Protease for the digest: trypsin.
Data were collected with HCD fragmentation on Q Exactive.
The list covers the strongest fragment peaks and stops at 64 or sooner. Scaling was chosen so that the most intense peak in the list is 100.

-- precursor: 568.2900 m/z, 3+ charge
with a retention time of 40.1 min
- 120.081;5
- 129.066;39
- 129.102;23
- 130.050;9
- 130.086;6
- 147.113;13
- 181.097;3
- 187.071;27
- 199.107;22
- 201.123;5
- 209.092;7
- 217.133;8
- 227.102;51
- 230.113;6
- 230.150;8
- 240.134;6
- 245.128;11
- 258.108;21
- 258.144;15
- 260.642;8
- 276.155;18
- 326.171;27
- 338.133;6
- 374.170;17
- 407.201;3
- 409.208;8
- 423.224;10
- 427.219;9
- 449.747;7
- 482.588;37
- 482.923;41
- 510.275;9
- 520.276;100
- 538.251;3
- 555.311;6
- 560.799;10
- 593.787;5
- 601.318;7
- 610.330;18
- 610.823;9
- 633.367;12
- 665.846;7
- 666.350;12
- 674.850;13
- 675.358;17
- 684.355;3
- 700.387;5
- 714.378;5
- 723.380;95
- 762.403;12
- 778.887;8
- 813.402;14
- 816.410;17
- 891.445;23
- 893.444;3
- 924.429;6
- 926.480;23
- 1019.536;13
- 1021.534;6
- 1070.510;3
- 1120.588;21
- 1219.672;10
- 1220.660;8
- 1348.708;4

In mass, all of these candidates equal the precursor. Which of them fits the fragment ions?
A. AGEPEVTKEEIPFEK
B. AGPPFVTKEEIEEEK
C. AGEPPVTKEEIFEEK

Candidate A: AGEPEVTKEEIPFEK. b and y ions with a match: 20 for A, 5 for B and 9 for C.

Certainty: almost certain
Peak labels:
  120.081 F immonium
  129.066 b2
  129.102 y1-H2O
  130.086 y1-NH3
  147.113 y1
  187.071 internal-GE
  199.107 internal-EP-CO
  201.123 internal-VT
  209.092 internal-EP-H2O
  217.133 internal-PF-CO
  227.102 internal-EP
  230.113 a3
  230.150 internal-TK
  245.128 internal-PF
  258.108 b3
  258.144 y2-H2O
  260.642 y4++
  276.155 y2
  326.171 internal-PEV
  374.170 internal-PFE
  423.224 y3
  427.219 internal-PEVT
  482.588 y12+++
  482.923 y12+++ M+1
  510.275 y8++
  520.276 y4
  555.311 internal-PEVTK
  560.799 y9++
  610.330 y10++
  633.367 y5
  665.846 y11-H2O++
  674.850 y11++
  675.358 y11++ M+1
  684.355 internal-PEVTKE
  714.378 y12-H2O++
  723.380 y12++
  762.403 y6
  816.410 y14++
  891.445 y7
  924.429 b9-NH3
  1019.536 y8
  1070.510 b10
  1120.588 y9
  1348.708 y11